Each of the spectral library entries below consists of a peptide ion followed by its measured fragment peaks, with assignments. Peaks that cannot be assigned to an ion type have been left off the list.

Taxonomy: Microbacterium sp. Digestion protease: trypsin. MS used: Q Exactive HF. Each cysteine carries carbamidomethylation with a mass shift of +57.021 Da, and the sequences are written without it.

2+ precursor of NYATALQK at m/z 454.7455
86.097,27 = immonium L/I / 87.056,12 = a1 / 129.103,32 = y1-H2O / 136.076,67 = immonium Y
147.113,12 = y1 / 250.118,100 = a2 / 257.161,11 = y2-H2O / 258.145,25 = y2-NH3
275.171,11 = y2 / 278.114,12 = b2 / 388.257,8 = y3 / 459.291,8 = y4
560.344,44 = y5 / 631.377,52 = y6
Reliability: 0.99

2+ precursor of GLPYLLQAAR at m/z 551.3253
86.097,46 = immonium L/I / 143.118,35 = a2 / 175.118,29 = y1 / 233.129,92 = internal-PY-CO
261.123,28 = internal-PY / 445.251,32 = y4 / 558.342,41 = y5 / 671.423,100 = y6
834.472,45 = y7 / 931.530,39 = y8
Reliability: 0.99

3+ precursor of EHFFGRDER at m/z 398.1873
84.045,13 = immonium E-H2O / 102.056,4 = a1 / 110.071,100 = immonium H / 112.087,8 = immonium R-NH3
120.081,61 = immonium F / 175.119,42 = y1 / 239.113,5 = a2 / 249.098,93 = b2-H2O
267.109,18 = b2 / 304.161,98 = y2 / 390.190,27 = y6++ / 396.167,7 = b3-H2O
419.186,7 = y3 / 463.727,45 = y7++ / 476.224,18 = internal-FGRD / 615.286,16 = y5-NH3
762.352,6 = y6-NH3
Reliability: 0.99